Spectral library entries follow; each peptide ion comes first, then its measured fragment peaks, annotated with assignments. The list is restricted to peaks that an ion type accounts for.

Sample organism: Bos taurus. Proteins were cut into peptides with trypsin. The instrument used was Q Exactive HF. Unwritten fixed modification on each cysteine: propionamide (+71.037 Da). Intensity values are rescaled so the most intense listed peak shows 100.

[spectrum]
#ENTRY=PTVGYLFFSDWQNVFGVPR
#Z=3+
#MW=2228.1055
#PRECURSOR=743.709
               m/z Relative intensity                ion
--------------------------------------------------------
           159.091                 65             imm. W
           171.113                 17                 a2
           173.129                 16         int. TV-CO
           175.119                 46                 y1
           201.123                 14            int. TV
           243.108                 12            int. QN
           255.145                 17             y2-NH3
           272.172                 62                 y2
           334.178                 13           int. GYL
           428.260                 36                 y4
           518.255                 16                 b5
           575.331                100                 y5
           613.327                 13             b6-H2O
           631.342                 24                 b6
           674.403                 22                 y6
           778.419                 17                 b7
           788.445                 46                 y7
           916.491                 16                 y8
          1102.578                 15                 y9
          1127.545                 27                b10
Conf.: 99%